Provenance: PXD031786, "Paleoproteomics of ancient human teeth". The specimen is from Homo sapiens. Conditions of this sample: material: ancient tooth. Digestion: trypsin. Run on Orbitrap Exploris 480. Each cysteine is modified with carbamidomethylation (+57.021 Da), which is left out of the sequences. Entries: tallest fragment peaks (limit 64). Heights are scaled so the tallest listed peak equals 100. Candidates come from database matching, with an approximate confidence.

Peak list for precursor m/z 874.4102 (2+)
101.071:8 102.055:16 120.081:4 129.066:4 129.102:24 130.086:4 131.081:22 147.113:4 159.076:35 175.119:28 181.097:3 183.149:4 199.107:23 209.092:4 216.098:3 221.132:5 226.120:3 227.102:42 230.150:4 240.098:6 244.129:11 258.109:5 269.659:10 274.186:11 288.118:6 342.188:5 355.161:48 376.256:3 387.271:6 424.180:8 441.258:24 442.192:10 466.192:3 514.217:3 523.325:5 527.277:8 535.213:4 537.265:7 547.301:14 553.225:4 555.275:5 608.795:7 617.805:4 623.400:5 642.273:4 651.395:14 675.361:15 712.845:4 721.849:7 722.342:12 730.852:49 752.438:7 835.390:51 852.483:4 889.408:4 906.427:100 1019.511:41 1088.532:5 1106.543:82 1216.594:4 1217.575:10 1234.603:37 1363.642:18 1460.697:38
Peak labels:
175.12  y1 +R
274.19  y2 +V
387.27  y3 +L
547.30  y4 +C
675.36  y5 +Q
835.39  y6 +C
906.43  y7 +A
1019.51  y8 +L
1106.54  y9 +S
1234.60  y10 +Q
617.81  y10^2
1363.64  y11 +E
1460.70  y12 +P
730.85  y12^2
159.08  b2 +SA
288.12  b3 +E
514.22  b5 +PE
642.27  b6 +Q
889.41  y7-NH3
1088.53  y9-H2O
1216.59  y10-H2O
1217.58  y10-NH3
608.80  y10-H2O^2
721.85  y12-H2O^2
722.34  y12-NH3^2
131.08  a2
199.11  int EP-CO
209.09  int EP-H2O
216.10  int QS
227.10  int EP
240.10  int EQ-H2O
258.11  int EQ
355.16  int PEQ
442.19  int PEQS
555.28  int PEQSL
101.07  imm. Q
102.06  imm. E
Proposed peptide: SAEPEQSLACQCLVR (confidence 99%)
PTMs: only the fixed ones | Chemical formula: C70H118N22O26S2 | Precursor mass error: +1.7 ppm | Cleavages seen: 13 of 14 | Source protein: Beta-lactoglobulin (LGB, P02754) | Species: Bos taurus | Observed mass: 1746.806 Da | Cleavage: one end was not made by the enzyme | Stretches of unproven order: S1-A2